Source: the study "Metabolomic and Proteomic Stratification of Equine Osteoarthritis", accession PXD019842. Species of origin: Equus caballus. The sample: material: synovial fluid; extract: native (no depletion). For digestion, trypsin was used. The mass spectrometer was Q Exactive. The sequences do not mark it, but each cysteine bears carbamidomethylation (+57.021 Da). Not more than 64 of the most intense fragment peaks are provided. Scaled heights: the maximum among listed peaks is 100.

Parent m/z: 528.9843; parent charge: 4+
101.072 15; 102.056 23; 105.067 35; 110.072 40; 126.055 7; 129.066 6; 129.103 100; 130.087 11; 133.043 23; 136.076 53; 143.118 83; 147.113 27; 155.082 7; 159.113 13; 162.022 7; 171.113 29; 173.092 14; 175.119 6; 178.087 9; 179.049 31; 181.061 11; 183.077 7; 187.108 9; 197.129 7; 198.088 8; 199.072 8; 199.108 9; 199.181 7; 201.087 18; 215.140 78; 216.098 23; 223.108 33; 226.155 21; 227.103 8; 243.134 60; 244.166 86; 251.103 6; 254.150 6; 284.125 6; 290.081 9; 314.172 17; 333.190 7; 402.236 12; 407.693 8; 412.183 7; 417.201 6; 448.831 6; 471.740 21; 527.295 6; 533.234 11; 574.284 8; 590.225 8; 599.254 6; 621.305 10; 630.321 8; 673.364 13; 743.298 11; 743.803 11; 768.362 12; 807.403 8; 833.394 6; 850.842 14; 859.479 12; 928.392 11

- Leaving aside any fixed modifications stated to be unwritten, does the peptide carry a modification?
  Modifications to report: none.

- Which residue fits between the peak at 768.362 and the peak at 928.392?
  The gap is 160.030, which matches cysteine (C) with carbamidomethylation, residue mass 160.031.

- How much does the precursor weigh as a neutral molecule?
  Result 2111.908 Da; calc: (m/z − 1.00728) × 4.

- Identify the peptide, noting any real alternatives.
  LEAVSQSSDMHCGHGDSAPK
Chance of being right: 0.99

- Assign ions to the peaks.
    129.10 y(1)-H2O
  244.17 y(2)
  215.14 a(2)
  243.13 b(2)
  110.07 imm H
  147.11 y(1)
  133.04 imm C(cam)
  102.06 imm E
  226.16 y(2)-H2O
  314.17 b(3)
  101.07 imm Q
  850.84 y(16)^2+
  402.24 y(4)
  768.36 y(8)
  533.23 y(10)^2+
  928.39 y(9)
  743.80 y(14)^2+ isotope
  130.09 y(1)-NH3
  743.30 y(14)^2+
  574.28 y(6)

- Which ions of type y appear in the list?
  y1, y2, y4, y6, y8, y9, y10, y14 and y16.

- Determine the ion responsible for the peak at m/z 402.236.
  Assignment for m/z 402.236: y(4), i.e. the last 4 residues (SAPK), charge 1+.